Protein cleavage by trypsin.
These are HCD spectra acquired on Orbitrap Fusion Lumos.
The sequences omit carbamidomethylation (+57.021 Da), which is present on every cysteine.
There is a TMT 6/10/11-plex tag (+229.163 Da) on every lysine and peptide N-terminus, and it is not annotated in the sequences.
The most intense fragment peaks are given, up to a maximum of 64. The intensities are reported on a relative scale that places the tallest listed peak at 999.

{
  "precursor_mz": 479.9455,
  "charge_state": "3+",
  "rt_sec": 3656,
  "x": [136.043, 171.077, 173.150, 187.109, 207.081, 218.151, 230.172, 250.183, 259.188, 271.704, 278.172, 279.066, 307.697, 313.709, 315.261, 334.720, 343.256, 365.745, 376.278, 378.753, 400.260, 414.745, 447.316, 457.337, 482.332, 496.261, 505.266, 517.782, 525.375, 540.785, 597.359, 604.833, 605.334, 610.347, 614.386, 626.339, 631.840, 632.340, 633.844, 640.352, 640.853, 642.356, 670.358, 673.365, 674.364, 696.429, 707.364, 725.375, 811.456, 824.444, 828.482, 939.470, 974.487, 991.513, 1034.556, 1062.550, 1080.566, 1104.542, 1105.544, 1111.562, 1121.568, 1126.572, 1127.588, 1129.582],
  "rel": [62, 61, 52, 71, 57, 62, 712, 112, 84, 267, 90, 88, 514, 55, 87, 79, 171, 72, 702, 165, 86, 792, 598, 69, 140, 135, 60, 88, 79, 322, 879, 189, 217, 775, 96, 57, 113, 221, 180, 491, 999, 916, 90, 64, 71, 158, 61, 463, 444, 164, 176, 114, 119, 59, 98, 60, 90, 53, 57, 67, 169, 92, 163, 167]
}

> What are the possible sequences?
IRDVDM[+31.9898]AK
Match probability: 90%

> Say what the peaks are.
597.359: b3-NH3; 414.745: b5^2; 610.347: y3; 230.172: intact tag; 376.278: y1; 447.316: y2; 307.697: b3^2; 725.375: y4; 811.456: b5-NH3; 828.482: b5; 343.256: b1; 824.444: y5; 696.429: b4-NH3; 482.332: b2-NH3; 496.261: b6^2; 974.487: b6-NH3; 939.470: y6; 250.183: b2^2; 1034.556: a7; 614.386: b3; 279.066: internal DM[+31.9898]; 315.261: a1; 707.364: y4-H2O; 1062.550: b7; 991.513: b6

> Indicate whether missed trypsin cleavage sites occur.
1, namely after R2.